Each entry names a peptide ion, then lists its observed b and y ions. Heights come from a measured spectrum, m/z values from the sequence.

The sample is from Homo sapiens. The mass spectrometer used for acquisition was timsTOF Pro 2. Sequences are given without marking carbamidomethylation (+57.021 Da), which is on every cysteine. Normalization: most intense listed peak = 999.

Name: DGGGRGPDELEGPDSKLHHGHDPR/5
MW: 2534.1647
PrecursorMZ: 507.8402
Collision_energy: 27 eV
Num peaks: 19
272.172 672 y2
428.202 684 y7++
443.200 444 b5
477.717 549 b10++
500.221 487 b6
581.279 302 y5
592.308 358 y10++
597.274 999 b7
649.821 351 y11++
698.347 413 y12++
712.301 586 b8
718.338 278 y6
726.858 395 y13++
791.379 265 y14++
841.344 166 b9
855.397 271 y7
912.443 117 y16++
1083.470 123 b11
1096.576 290 y9

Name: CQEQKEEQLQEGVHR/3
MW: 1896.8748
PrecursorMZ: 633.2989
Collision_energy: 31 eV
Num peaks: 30
289.096 310 b2
312.178 402 y2
363.188 321 y6++
402.171 372 b6++
418.139 203 b3
419.730 752 y7++
466.693 181 b7++
468.268 225 y4
530.722 302 b8++
546.198 236 b4
548.281 262 y9++
587.264 217 b9++
597.310 999 y5
612.802 420 y10++
674.293 136 b5
676.849 383 y11++
715.814 100 b11++
725.369 770 y6
740.879 490 y12++
803.335 277 b6
805.400 206 y13++
838.453 468 y7
869.429 177 y14++
932.378 383 b7
966.512 162 y8
1060.436 251 b8
1095.554 147 y9
1173.521 254 b9
1224.597 103 y10
1352.692 81 y11

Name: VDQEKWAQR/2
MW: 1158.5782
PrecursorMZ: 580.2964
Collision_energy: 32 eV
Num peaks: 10
303.178 344 y2
374.215 522 y3
472.204 187 b4
560.294 999 y4
688.389 398 y5
786.378 265 b6
817.432 559 y6
945.490 187 y7
985.474 261 b8
1060.517 87 y8

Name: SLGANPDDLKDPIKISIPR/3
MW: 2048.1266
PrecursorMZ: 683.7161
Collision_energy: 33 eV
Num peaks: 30
201.123 117 b2
258.145 333 b3
272.172 411 y2
329.182 660 b4
357.237 383 y6++
443.225 539 b5
462.305 999 y8++
472.288 810 y4
519.819 666 y9++
583.866 211 y10++
585.372 910 y5
640.408 882 y11++
655.305 50 b7
697.922 122 y12++
713.467 405 y6
755.435 599 y13++
789.430 444 b15++
803.962 755 y14++
826.551 266 y7
860.983 760 y15++
883.416 788 b9
896.502 261 y16++
923.604 638 y8
925.013 250 y17++
1011.511 55 b10
1038.631 233 y9
1126.537 716 b11
1279.810 72 y11
1336.674 67 b13
1509.864 150 y13

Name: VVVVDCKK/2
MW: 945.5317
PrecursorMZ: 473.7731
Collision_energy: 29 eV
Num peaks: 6
275.208 827 y2
435.238 687 y3
550.265 999 y4
649.334 430 y5
748.402 279 y6
847.471 516 y7

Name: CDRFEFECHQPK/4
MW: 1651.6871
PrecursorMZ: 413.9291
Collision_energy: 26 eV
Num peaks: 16
276.065 346 b2
290.121 685 b4++
335.160 434 y5++
372.224 145 y3
432.166 415 b3
473.216 465 y7++
509.283 478 y4
579.234 214 b4
669.314 239 y5
705.272 157 b10++
708.277 999 b5
798.356 289 y6
855.345 295 b6
945.425 509 y7
984.388 195 b7
1144.419 176 b8

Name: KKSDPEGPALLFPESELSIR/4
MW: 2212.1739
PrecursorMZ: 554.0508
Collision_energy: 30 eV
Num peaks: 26
288.203 275 y2
344.229 225 b3
375.235 230 y3
417.222 477 y7++
420.217 387 b8++
455.735 471 b9++
459.256 713 b4
465.748 634 y8++
488.319 477 y4
512.277 449 b10++
539.282 427 y9++
556.309 365 b5
568.819 600 b11++
617.362 393 y5
642.353 600 b12++
685.352 230 b6
704.394 769 y6
742.373 241 b7
755.401 370 b14++
833.436 556 y7
910.463 600 b9
930.489 595 y8
1023.547 999 b10
1077.557 365 y9
1136.631 443 b11
1190.642 270 y10

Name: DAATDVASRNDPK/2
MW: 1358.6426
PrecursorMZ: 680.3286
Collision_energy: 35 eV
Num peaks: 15
244.166 463 y2
258.108 881 b3
359.156 316 b4
473.235 779 y4
474.183 580 b5
573.251 624 b6
629.337 367 y5
644.289 294 b7
716.369 198 y6
787.406 874 y7
886.474 573 y8
1001.465 81 b10
1001.501 360 y9
1102.549 441 y10
1116.492 999 b11

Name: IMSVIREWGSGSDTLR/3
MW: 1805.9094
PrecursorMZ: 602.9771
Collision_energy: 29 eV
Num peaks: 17
245.132 188 b2
332.164 209 b3
389.251 259 y3
504.278 148 y4
591.310 264 y5
632.307 307 y11++
648.331 243 y6
688.849 529 y12++
735.363 164 y7
738.384 404 y13++
781.900 999 y14++
792.385 349 y8
829.460 85 b7
847.420 264 y15++
978.464 79 y9
1107.506 111 y10
1519.721 124 b14

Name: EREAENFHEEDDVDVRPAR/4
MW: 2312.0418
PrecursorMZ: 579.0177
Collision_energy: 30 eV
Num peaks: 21
299.693 999 y5++
343.209 240 y3
406.741 319 y7++
438.696 279 b7++
464.254 289 y8++
507.225 444 b8++
521.767 283 y9++
571.747 276 b9++
586.289 223 y10++
598.378 69 y5
615.273 312 b5
636.268 191 b10++
650.810 217 y11++
713.405 30 y6
719.339 227 y12++
729.316 437 b6
751.295 250 b12++
812.474 145 y7
858.343 263 b14++
876.385 194 b7
1013.444 187 b8

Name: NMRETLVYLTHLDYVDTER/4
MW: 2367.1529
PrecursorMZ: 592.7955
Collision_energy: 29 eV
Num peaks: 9
405.209 350 y3
632.282 250 b5
681.338 490 y11++
745.366 999 b6
762.870 789 y12++
793.903 330 b13++
844.435 490 b7
897.395 190 y7
1010.479 200 y8

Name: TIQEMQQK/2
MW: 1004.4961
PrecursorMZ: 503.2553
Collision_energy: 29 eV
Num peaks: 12
215.139 50 b2
275.171 75 y2
343.198 37 b3
403.230 92 y3
472.240 61 b4
534.270 244 y4
603.281 50 b5
663.313 521 y5
731.339 20 b6
791.372 999 y6
859.398 6 b7
904.456 35 y7